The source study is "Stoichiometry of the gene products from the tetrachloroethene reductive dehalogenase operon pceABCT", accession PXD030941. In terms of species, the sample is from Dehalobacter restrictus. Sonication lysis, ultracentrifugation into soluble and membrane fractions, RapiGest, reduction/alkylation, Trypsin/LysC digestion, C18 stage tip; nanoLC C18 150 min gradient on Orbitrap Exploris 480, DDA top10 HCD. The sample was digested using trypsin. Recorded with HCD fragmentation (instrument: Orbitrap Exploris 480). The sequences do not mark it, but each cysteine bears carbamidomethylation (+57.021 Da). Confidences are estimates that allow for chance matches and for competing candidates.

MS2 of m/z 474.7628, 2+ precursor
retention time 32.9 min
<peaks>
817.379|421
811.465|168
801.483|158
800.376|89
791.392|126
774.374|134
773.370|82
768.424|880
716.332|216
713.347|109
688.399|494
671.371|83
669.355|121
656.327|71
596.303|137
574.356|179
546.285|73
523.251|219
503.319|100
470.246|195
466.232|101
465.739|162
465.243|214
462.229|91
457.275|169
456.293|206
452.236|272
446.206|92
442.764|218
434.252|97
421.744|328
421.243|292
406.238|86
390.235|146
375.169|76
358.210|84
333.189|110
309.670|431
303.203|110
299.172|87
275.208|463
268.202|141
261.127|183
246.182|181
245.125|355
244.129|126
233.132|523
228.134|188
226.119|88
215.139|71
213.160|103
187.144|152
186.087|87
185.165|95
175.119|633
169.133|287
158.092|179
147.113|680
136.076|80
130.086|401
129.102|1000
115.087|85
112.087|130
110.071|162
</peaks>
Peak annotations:
129.102	y1-H2O
147.113	y1
233.132	a2
688.399	y6
275.208	y2
130.086	y1-NH3
442.764	parent-CH4SO++
261.127	b2
574.356	y5
801.483	y7
390.235	y3
503.319	y4
446.206	b4
299.172	internal-LNA
671.371	y6-NH3
375.169	b3
Plausible peptides:
1. M(ox)LNAIDKK | confident, 99%
Modified residues: oxidation on M1 | Mass error: +0.0 ppm | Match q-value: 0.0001 | From protein: ABC transporter permease (GQ588_05130, A0A857DHV1) | Species: Dehalobacter restrictus | Order taken from the database: none
Looks chimeric with: M(ox)SGWSAHR, 2+, precursor 474.21. Ions: y1 175.119, y4 470.246, y5 656.327, y6 713.347, y7 800.376